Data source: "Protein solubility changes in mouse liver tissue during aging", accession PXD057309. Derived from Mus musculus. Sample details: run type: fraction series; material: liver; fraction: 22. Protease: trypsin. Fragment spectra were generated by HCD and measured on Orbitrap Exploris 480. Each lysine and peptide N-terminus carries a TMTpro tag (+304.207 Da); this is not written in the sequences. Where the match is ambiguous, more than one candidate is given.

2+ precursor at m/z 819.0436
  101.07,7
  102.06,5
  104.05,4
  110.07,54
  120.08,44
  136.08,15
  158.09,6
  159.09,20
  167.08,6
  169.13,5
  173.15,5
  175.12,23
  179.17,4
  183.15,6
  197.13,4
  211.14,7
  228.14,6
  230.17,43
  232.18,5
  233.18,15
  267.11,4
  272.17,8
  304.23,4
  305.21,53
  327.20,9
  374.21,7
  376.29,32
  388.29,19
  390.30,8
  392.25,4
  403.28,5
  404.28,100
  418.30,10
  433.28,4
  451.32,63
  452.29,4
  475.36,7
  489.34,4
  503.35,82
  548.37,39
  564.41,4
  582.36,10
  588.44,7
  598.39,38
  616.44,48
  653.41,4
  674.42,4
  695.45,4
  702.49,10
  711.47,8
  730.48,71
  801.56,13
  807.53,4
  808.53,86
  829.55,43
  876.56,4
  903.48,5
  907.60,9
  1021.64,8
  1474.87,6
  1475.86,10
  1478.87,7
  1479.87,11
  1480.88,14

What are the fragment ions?
120.08 = imm. F; 169.13 = int. VP-CO; 183.15 = int. PI-CO; 197.13 = int. VP; 211.14 = int. PI; 228.14 = int. IN; 305.21 = intact tag; 327.20 = int. VIN; 376.29 = a1; 404.28 = b1; 451.32 = y1; 475.36 = a2; 503.35 = b2; 588.44 = a3; 598.39 = y2; 616.44 = b3; 702.49 = a4; 711.47 = y3; 730.48 = b4; 801.56 = a5; 808.53 = y4; 829.55 = b5; 907.60 = y5; 1021.64 = y6

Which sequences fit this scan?
VVINVPIFK, very high

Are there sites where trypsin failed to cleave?
No missed sites.

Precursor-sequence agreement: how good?
The theoretical m/z is 819.0359, which gives an error of +9.4 ppm.

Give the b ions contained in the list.
b1, b2, b3, b4 and b5.